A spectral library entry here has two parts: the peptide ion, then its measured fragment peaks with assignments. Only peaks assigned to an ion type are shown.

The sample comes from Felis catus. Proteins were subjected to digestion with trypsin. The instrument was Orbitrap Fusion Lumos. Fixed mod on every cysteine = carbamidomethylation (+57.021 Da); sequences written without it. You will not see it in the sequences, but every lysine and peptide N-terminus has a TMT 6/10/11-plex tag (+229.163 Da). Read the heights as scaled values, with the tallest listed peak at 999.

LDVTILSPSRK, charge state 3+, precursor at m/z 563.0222
230.170	999	tag ion
350.220	165	y4-NH3++
376.275	529	y1
458.280	489	b2
557.019	383	prec-H2O+++
615.392	620	y9++
658.394	532	b4
672.909	321	y10++
699.435	532	y4-NH3
771.479	525	b5
786.466	304	y5-NH3
803.495	308	y5
884.565	288	b6
971.586	183	b7
Estimated confidence: 0.99

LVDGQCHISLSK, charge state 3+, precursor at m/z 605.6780
110.071	443	Imm-H
230.170	700	tag ion
343.254	143	b1
376.275	493	y1
442.323	101	b2
463.307	256	y2
520.264	238	b7++
557.349	192	b3
576.391	165	y3
592.330	160	y8-H2O++
596.360	231	b4-H2O
611.316	126	b9-H2O++
620.323	101	b9++
663.423	999	y4
742.429	337	b5
776.507	336	y5
874.465	139	a6
902.458	508	b6
Estimated confidence: 0.99

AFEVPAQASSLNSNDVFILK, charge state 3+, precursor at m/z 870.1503
230.170	132	tag ion
297.156	365	int. PAQ
376.276	417	y1
489.360	502	y2
577.318	455	b3
602.444	238	y3
648.392	84	a4
676.387	999	b4
749.513	477	y4
816.479	124	a6
844.476	214	b6
848.579	89	y5
1043.571	103	b8
1130.606	61	b9
1199.621	60	b10-H2O
1278.733	60	y9
Estimated confidence: 0.99

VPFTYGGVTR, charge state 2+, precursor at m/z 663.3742
136.076	16	Imm-Y
158.092	18	y1-NH3
175.119	79	y1
217.133	30	int. PF-CO
230.170	436	tag ion
245.128	20	int. PF
259.140	46	y2-NH3
301.244	322	a1
329.238	397	b1
346.176	27	int. PFT
489.278	27	y5
573.360	21	b3
652.342	39	y6
654.369	14	prec-H2O++
674.408	37	b4
753.389	58	y7
894.486	14	b6
900.455	45	y8
951.512	87	b7
979.504	17	y9-H2O
980.481	37	y9-NH3
997.508	999	y9
1022.584	16	a8
1050.581	25	b8
Estimated confidence: 0.99